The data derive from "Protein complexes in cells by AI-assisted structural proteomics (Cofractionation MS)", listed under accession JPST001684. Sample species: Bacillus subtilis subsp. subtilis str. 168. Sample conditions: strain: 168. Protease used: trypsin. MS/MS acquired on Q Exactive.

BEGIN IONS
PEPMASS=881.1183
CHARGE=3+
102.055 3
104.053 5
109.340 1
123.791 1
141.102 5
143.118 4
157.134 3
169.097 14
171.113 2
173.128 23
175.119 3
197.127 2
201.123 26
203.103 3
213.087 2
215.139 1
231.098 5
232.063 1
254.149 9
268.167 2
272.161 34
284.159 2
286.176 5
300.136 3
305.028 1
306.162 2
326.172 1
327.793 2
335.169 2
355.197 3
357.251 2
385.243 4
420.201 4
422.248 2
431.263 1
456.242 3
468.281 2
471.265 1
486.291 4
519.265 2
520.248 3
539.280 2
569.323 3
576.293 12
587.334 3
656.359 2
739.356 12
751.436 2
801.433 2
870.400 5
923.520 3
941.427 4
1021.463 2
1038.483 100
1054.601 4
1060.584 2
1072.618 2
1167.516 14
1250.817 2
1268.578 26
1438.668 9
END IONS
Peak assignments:
- y(9), 1038.48
- b(3), 272.16
- y(11), 1268.58
- b(2), 201.12
- a(2), 173.13
- int PA, 169.10
- y(10), 1167.52
- y(5), 576.29
- y(6), 739.36
- y(13), 1438.67
- b(3)-H2O, 254.15
- y(7), 870.40
- int PA-CO, 141.10
- int ALT, 286.18
- int TE, 231.10
- immonium M, 104.05
- int GI-CO, 143.12
- b(5), 486.29
- y(3), 420.20
- b(4), 385.24
- b(11)-H2O, 1054.60
- y(8), 941.43
- y(1), 175.12
- b(6), 587.33
- b(6)-H2O, 569.32
- immonium E, 102.06
- int PAM, 300.14
- int TT, 203.10
- b(7)-H2O, 656.36
- int LT-H2O, 197.13
- b(11), 1072.62
- int ALT-H2O, 268.17
- b(5)-H2O, 468.28
- int GI, 171.11
- int TE-H2O, 213.09
- y(2), 306.16
- y(4), 519.27
- y(9)-NH3, 1021.46
- a(4), 357.25
- int LT, 215.14
Hits:
1) SLALTTSITALMGITEPAMYGVNMR, 0.99
Chemical formula: C114H193N29O36S3; Calculated monoisotopic mass: 2640.3325 Da; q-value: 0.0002; Source protein: PTS system beta-glucoside-specific EIIBCA component (bglP, P40739); Observed mass: 2640.333 Da; Residues the ladder does not order: S1-L2, S7-L11, G13-I14